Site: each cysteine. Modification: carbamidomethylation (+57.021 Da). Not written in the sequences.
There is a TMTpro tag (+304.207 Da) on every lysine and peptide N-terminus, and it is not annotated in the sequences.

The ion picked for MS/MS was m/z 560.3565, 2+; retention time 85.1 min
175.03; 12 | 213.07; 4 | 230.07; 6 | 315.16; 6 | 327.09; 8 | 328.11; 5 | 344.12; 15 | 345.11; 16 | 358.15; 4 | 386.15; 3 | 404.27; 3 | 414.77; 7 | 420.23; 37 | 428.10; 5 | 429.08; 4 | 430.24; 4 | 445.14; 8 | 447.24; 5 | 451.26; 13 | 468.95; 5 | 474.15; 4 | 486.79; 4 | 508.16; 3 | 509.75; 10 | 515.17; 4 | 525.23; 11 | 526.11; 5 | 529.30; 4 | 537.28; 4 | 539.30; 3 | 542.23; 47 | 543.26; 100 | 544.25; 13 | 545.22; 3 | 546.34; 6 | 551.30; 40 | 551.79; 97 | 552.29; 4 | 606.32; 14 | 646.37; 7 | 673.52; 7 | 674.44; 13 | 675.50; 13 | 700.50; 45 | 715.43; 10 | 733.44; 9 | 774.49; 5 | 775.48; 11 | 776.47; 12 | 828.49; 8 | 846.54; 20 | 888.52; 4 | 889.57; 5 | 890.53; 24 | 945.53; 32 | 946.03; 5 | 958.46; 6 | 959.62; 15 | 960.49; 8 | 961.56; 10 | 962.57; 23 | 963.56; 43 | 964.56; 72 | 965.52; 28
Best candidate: DLLSLVR
Assignment confidence: strong, 90%
Calculated mass: 1118.6984 Da
Precursor error: +0.0 ppm
Explained intensity: 22%
Bond coverage: 5 of 6
Order taken from the database: none
Fragment matches: 175.03 y1, 420.23 b1, 551.30 p-H2O^2+, 646.37 b3, 700.50 y6, 715.43 b4-H2O, 733.44 b4, 828.49 b5-H2O, 846.54 b5, 945.53 b6

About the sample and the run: The sample is from Streptomyces formicae. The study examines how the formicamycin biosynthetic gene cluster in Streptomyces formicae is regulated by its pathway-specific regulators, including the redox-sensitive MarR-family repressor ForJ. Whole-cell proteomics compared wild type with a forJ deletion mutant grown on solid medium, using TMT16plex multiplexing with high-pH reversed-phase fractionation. The proteins had been digested by trypsin. The mass spectrometer used was Orbitrap Eclipse, with CID as the fragmentation method. Fragment masses are of low resolution, good to about 0.5 m/z.